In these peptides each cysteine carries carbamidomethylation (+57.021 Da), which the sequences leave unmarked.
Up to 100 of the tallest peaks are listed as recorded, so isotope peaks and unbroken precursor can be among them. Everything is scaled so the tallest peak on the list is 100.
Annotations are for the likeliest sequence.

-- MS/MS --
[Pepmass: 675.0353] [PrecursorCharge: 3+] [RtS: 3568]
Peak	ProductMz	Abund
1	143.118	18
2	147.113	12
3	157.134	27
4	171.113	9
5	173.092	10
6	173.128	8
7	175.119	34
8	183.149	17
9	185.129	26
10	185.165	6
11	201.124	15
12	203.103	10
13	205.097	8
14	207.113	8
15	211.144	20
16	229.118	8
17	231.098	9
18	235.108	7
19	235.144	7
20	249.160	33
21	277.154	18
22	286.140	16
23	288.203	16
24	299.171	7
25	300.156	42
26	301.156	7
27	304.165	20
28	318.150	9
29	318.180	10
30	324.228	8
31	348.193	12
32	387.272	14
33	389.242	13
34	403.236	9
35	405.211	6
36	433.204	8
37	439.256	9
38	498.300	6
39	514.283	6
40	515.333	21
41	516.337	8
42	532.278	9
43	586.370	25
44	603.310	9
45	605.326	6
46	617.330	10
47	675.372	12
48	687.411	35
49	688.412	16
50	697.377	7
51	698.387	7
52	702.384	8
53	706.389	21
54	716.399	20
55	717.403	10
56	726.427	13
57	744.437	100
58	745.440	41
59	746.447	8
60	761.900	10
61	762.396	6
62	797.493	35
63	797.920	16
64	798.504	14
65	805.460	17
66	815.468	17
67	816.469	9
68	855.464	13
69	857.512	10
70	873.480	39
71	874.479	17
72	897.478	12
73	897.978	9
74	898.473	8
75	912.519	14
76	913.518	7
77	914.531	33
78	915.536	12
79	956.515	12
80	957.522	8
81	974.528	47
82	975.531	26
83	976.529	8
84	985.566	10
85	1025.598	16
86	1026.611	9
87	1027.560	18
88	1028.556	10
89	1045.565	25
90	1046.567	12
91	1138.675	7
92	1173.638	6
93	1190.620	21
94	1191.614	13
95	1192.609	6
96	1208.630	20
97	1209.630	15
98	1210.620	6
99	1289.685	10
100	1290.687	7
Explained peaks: 175.119 y1, 288.203 y2, 387.272 y3, 515.333 y4, 586.370 y5, 687.411 y6, 744.437 y7, 873.480 y8, 974.528 y9, 1045.565 y10, 1208.630 y11, 185.129 b2, 300.156 b3, 617.330 b6, 716.399 b7, 815.468 b8, 498.300 y4-NH3, 726.427 y7-H2O, 855.464 y8-H2O, 956.515 y9-H2O, 1027.560 y10-H2O, 514.283 y10-H2O²⁺, 1190.620 y11-H2O, 1289.685 y12-H2O, 157.134 a2, 143.118 internal-LG-CO, 171.113 internal-LG, 173.092 internal-AT, 201.124 internal-DL-CO, 203.103 internal-TE-CO, 205.097 internal-GF, 207.113 internal-YA-CO, 229.118 internal-DL, 231.098 internal-TE, 235.108 internal-YA, 286.140 internal-DLG, 299.171 internal-AQV, 304.165 internal-GFV, 318.180 internal-LGF, 403.236 internal-GFVV, 301.156 b3 isotope, 516.337 y4 isotope, 688.412 y6 isotope, 717.403 b7 isotope, 745.440 y7 isotope, 746.447 y7 2nd isotope, 816.469 b8 isotope, 874.479 y8 isotope, 957.522 y9-H2O isotope, 975.531 y9 isotope, 976.529 y9 2nd isotope, 1028.556 y10-H2O isotope, 1046.567 y10 isotope, 1191.614 y11-H2O isotope, 1192.609 y11-H2O 2nd isotope, 1209.630 y11 isotope, 1290.687 y12-H2O isotope
Best hit: LADLGFVVYATEGTAQVLR (0.99)
Elemental formula: C92H147N23O28
Monoisotopic mass: 2022.0786 Da
Explained intensity: 66%
Bond coverage: 15 of 18
Measured neutral mass: 2022.084 Da
Order not shown by the fragments: L1-A2, L4-F6
Probable co-eluting peptide: YLAVVSAFSTAGGINAILEK/3 at m/z 675.37, with 147.113 y1, 277.154 b2, 348.193 b3, 389.242 y3, 857.512 y8, 914.531 y9, 985.566 y10

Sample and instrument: Sampled organism(s): Frankia alni ACN14a. Sample details: strain: ACN14a. Digestion: trypsin. Instrument | Q Exactive.